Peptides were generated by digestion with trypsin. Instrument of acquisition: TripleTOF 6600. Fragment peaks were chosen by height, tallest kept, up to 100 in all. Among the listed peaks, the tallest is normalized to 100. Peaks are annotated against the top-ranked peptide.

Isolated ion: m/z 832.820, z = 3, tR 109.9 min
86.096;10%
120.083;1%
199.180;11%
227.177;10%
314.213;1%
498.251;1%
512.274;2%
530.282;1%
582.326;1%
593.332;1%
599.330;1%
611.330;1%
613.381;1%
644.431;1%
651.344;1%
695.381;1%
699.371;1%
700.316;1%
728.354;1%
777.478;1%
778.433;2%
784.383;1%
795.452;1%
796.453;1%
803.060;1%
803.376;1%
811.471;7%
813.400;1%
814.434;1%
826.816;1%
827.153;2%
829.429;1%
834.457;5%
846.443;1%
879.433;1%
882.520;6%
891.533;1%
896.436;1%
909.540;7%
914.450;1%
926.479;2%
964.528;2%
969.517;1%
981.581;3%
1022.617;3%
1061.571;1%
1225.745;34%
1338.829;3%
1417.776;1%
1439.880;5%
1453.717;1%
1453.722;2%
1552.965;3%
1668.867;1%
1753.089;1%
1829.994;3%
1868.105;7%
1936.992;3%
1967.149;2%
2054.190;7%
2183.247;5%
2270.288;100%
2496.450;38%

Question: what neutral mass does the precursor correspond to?
2495.438 Da, calculated as (m/z − 1.00728) × 3.

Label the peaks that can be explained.
644.431 → y6
1225.745 → y11
613.381 → y11 2+
1338.829 → y12 +I
1439.880 → y13 +T
1552.965 → y14 +I
1753.089 → y16 +SL
1868.105 → y17 +D
1967.149 → y18 +V
2054.190 → y19 +S
2183.247 → y20 +E
2270.288 → y21 +S
227.177 → b2 +LL
314.213 → b3 +S
530.282 → b5 +ES
512.274 → b5-H2O
611.330 → b6-H2O
813.400 → b8-H2O
926.479 → b9-H2O
199.180 → a2
826.816 → precursor-H2O 3+
827.153 → precursor-NH3 3+
2496.450 → precursor
582.326 → internal PNEKL
86.096 → immonium L/I

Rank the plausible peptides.
LLSESVDSLITIPNEKLLTILGK
Estimated confidence: 0.99